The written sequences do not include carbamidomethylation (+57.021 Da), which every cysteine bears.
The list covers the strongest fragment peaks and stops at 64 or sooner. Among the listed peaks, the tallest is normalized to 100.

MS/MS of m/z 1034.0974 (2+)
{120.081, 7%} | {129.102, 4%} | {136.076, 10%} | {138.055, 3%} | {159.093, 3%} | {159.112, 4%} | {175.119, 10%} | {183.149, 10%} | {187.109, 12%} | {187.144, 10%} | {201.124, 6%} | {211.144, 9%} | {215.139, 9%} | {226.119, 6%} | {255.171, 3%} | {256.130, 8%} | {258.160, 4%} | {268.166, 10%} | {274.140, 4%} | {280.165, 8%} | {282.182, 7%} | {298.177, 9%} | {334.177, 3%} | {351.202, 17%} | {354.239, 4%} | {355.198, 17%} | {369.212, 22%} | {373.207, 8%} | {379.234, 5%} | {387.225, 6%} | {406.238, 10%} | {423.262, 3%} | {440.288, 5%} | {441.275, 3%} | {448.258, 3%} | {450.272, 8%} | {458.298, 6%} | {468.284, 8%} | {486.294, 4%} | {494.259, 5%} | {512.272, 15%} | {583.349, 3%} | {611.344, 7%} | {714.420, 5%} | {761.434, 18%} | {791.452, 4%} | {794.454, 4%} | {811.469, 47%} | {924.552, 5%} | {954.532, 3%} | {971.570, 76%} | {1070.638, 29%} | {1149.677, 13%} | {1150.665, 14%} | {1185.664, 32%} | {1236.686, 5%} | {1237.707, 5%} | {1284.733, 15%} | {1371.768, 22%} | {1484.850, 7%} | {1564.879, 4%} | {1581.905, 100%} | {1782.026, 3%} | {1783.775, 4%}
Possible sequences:
1) VSVSLPLSVDVPLPYQVVR | 0.99
PTMs: none | Molecular formula: C96H159N23O27 | Bonds covered: 12 of 18 | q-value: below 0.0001
Matched peaks:
136.08,immonium Y
159.11,a2
175.12,y1
183.15,int(LP-CO)
187.11,b2
201.12,int(SL)
211.14,int(LP)
256.13,int(SVS-H2O)
268.17,b3-H2O
274.14,int(SVS)
280.17,int(SLP-H2O)
298.18,int(SLP)
355.20,b4-H2O
373.21,b4
387.23,int(SVSL)
458.30,a5
468.28,b5-H2O
486.29,b5
512.27,int(PLSVD)
583.35,b6
611.34,int(PLSVDV)
761.43,y6
791.45,y14²⁺
971.57,y8
1070.64,y9
1185.66,y10
1284.73,y11
1371.77,y12
1484.85,y13
1564.88,y14-NH3
1581.91,y14
1782.03,y16

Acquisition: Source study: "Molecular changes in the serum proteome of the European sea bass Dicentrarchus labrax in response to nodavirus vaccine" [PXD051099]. Sample organism: Dicentrarchus labrax. Experimental condition: material: blood serum. Protease used: trypsin. The spectra were recorded on Orbitrap Exploris 480.